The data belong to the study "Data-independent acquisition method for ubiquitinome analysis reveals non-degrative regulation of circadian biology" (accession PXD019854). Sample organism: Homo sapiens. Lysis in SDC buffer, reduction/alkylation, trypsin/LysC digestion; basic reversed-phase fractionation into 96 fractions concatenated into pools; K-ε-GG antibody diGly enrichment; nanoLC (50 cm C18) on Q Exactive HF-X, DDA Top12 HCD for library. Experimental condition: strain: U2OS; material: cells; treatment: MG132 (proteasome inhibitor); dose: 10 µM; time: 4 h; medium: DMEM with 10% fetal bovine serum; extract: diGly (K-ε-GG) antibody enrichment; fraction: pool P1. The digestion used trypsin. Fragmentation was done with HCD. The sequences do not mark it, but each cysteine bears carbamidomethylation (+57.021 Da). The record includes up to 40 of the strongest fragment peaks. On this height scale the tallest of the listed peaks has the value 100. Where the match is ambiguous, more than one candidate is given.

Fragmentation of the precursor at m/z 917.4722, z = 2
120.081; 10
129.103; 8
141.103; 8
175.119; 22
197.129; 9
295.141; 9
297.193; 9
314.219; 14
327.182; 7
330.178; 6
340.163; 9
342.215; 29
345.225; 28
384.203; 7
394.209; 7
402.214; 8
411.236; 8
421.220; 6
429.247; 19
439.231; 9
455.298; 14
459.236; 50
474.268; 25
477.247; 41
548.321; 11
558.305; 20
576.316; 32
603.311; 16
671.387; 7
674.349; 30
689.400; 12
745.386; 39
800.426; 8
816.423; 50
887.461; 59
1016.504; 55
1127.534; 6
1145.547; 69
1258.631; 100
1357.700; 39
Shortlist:
- FSK[+114.0429]VLEEAAAAEEGLR (0.99)
PTMs: a diglycine remnant of ubiquitin on K3
Intensity explained: 90%
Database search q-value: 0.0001
Protein: Death-associated protein kinase 3 (DAPK3, O43293)
Position in protein: 325-340
Observed mass: 1832.930 Da
Residues the ladder does not order: F1-S2, G14-L15
Ions assigned: 120.081 = imm F | 175.119 = y1 | 314.219 = int(K[+114.0429]V-CO) | 330.178 = int(SK[+114.0429]) | 342.215 = int(K[+114.0429]V) | 345.225 = y3 | 411.236 = int(SK[+114.0429]V-H2O) | 429.247 = int(SK[+114.0429]V) | 455.298 = int(K[+114.0429]VL) | 459.236 = b3-H2O | 474.268 = y4 | 477.247 = b3 | 548.321 = a4 | 558.305 = b4-H2O | 576.316 = b4 | 603.311 = y5 | 671.387 = b5-H2O | 674.349 = y6 | 689.400 = b5 | 745.386 = y7 | 800.426 = y14++ | 816.423 = y8 | 887.461 = y9 | 1016.504 = y10 | 1127.534 = y11-H2O | 1145.547 = y11 | 1258.631 = y12 | 1357.700 = y13